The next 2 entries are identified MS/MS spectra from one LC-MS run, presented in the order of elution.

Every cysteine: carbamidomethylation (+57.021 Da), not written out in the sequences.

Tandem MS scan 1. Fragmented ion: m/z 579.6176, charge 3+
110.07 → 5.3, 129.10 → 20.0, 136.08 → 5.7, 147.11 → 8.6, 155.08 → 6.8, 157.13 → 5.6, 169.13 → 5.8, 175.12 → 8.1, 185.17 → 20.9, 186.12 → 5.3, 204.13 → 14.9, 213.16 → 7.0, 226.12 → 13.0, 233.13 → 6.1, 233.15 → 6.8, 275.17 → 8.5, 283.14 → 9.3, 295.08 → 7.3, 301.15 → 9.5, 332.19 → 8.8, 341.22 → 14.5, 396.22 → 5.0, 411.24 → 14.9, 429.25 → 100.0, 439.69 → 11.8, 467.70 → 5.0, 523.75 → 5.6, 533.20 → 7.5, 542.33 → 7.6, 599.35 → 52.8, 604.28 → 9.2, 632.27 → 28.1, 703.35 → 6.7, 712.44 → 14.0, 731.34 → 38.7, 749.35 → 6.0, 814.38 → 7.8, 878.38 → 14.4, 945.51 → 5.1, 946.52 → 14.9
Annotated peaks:
- 129.10: y1-H2O
- 147.11: y1
- 155.08: int PG
- 186.12: y2-H2O
- 204.13: y2
- 226.12: b2-H2O
- 275.17: y3
- 283.14: int PGAG
- 295.08: int M(+15.99)M(+15.99)
- 332.19: y4
- 429.25: y5
- 439.69: b7++
- 533.20: b4
- 542.33: y6
- 599.35: y7
- 604.28: a5
- 632.27: b5
- 703.35: a6
- 712.44: y8
- 731.34: b6
- 814.38: b7-CH4SO
- 878.38: b7
Candidates, best first: {"KDCEVVM(+15.99)M(+15.99)IGLPGAGK": 0.99}

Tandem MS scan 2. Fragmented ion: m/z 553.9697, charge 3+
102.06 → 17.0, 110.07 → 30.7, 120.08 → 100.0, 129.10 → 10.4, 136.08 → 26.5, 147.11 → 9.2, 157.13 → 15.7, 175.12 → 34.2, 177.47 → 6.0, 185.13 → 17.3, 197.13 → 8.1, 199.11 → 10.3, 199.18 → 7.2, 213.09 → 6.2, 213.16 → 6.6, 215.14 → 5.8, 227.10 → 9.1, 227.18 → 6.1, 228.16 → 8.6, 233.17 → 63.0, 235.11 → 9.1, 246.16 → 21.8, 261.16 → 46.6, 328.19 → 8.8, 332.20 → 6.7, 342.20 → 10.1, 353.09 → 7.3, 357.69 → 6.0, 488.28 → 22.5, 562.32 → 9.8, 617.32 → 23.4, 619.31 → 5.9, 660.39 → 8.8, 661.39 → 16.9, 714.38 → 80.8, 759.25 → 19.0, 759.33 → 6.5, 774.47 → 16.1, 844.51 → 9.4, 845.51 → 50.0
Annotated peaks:
- 102.06: immonium E
- 120.08: immonium F
- 175.12: y1
- 246.16: y2
- 357.69: y6++
- 488.28: y4
- 617.32: y5
- 714.38: y6
Candidates, best first: {"ATSFLLALEPELEAR": 0.90}

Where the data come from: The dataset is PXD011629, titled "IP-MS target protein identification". Monoclonal antibodies were used to immunoprecipitate their target proteins from cell culture extracts, maize or zebrafish tissue lysates. The specific bands, identified by comparison with a negative antibody control on SDS-PAGE and Western blot, were excised and analysed by LC-MS/MS to identify the antigen. Antibody cross-linked to CNBr-activated Sepharose 4B, pull-down from membrane or nuclear extracts; target band excised from Coomassie-stained SDS-PAGE, in-gel digested; LC-MS/MS on Q Exactive or LTQ Orbitrap Velos. Experimental condition: material: SDS-PAGE gel band of immunoprecipitate; treatment: immunoprecipitation with monoclonal antibody; extract: antibody pull-down, in-gel digest. Digest: trypsin. Fragmentation type: HCD.